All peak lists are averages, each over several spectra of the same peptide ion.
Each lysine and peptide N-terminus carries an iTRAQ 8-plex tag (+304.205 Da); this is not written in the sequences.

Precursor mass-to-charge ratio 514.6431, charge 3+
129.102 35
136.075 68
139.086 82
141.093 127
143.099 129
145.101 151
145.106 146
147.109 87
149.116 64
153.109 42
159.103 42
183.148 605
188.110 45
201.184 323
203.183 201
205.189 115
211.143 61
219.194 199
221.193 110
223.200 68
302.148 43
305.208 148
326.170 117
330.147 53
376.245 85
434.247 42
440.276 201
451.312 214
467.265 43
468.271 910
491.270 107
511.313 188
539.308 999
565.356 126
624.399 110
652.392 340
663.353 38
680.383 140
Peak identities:
136.075 → Y immonium
183.148 → internal-LP-CO
211.143 → internal-LP
305.208 → intact tag
326.170 → internal-PID
440.276 → a1
451.312 → y1
468.271 → b1
511.313 → a2
539.308 → b2
565.356 → y2
624.399 → a3
652.392 → b3
663.353 → y3-NH3
680.383 → y3
Hits:
- YALPIDNK, very high
Chemical formula: C57[13C]14H116N16[15N]2O19; Explained intensity: 65%; Bonds covered: 6 of 7; From protein: Peptidyl-prolyl cis-trans isomerase CYP38, chloroplastic (CYP38, Q9SSA5); Organism: Arabidopsis thaliana; Residues whose order the peaks leave open: P4-I5

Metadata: The origin of the sample is Arabidopsis thaliana. These are HCD spectra.